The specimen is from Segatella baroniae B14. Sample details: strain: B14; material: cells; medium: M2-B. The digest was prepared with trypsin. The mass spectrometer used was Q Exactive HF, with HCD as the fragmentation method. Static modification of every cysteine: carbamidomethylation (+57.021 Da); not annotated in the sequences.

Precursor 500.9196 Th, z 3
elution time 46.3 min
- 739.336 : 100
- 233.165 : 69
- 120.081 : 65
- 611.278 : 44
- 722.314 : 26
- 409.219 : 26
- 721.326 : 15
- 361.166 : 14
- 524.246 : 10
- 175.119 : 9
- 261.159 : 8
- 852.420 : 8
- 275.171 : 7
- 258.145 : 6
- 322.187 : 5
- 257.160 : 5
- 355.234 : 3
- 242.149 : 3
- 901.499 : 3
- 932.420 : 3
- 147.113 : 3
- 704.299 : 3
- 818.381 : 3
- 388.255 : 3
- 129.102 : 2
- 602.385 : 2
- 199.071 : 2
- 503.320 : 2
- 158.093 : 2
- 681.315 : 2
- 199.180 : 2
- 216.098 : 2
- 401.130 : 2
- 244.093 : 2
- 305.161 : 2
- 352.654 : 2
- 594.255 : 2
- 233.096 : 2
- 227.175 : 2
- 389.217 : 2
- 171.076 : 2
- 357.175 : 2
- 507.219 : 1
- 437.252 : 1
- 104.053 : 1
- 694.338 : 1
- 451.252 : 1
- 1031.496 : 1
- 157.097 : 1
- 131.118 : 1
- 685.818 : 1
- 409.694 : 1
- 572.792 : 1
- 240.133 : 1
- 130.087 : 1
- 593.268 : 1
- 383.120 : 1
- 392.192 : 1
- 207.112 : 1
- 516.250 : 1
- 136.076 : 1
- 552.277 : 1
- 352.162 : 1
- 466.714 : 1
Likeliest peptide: INELVNHEDYVR
Reliability: fairly confident
Mods: none
Monoisotopic mass: 1499.7369 Da
Error: +0.1 ppm
Share of listed intensity explained: 10%
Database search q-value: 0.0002
Protein: Putative RagA protein (PBR_0001, D8DXH1)
Residues: 807-818
Taxon: Segatella baroniae
Fragment annotation:
- 739.336 : 100 ?
- 233.165 : 69 ?
- 120.081 : 65 ?
- 611.278 : 44 ?
- 722.314 : 26 ?
- 409.219 : 26 ?
- 721.326 : 15 ?
- 361.166 : 14 ?
- 524.246 : 10 b9-17^2
- 175.119 : 9 y1
- 261.159 : 8 ?
- 852.420 : 8 ?
- 275.171 : 7 ?
- 258.145 : 6 ?
- 322.187 : 5 ?
- 257.160 : 5 y2-17
- 355.234 : 3 ?
- 242.149 : 3 ?
- 901.499 : 3 ?
- 932.420 : 3 y7
- 147.113 : 3 ?
- 704.299 : 3 ?
- 818.381 : 3 y6
- 388.255 : 3 ?
- 129.102 : 2 ?
- 602.385 : 2 ?
- 199.071 : 2 ?
- 503.320 : 2 ?
- 158.093 : 2 y1-17
- 681.315 : 2 y5
- 199.180 : 2 ?
- 216.098 : 2 ?
- 401.130 : 2 ?
- 244.093 : 2 ?
- 305.161 : 2 ?
- 352.654 : 2 ?
- 594.255 : 2 ?
- 233.096 : 2 ?
- 227.175 : 2 ?
- 389.217 : 2 ?
- 171.076 : 2 ?
- 357.175 : 2 b3
- 507.219 : 1 ?
- 437.252 : 1 y3
- 104.053 : 1 ?
- 694.338 : 1 y11^2
- 451.252 : 1 ?
- 1031.496 : 1 y8
- 157.097 : 1 ?
- 131.118 : 1 ?
- 685.818 : 1 y11-17^2
- 409.694 : 1 y6^2
- 572.792 : 1 y9^2
- 240.133 : 1 ?
- 130.087 : 1 ?
- 593.268 : 1 ?
- 383.120 : 1 ?
- 392.192 : 1 ?
- 207.112 : 1 ?
- 516.250 : 1 y8^2
- 136.076 : 1 Imm-Y
- 552.277 : 1 y4
- 352.162 : 1 ?
- 466.714 : 1 y7^2
Likely interfering peptide: FIQSDSFR (2+, m/z 500.25): 261.159 (b2); 322.187 (y2); 389.217 (b3); 409.219 (y3); 611.278 (y5); 739.336 (y6); 852.420 (y7)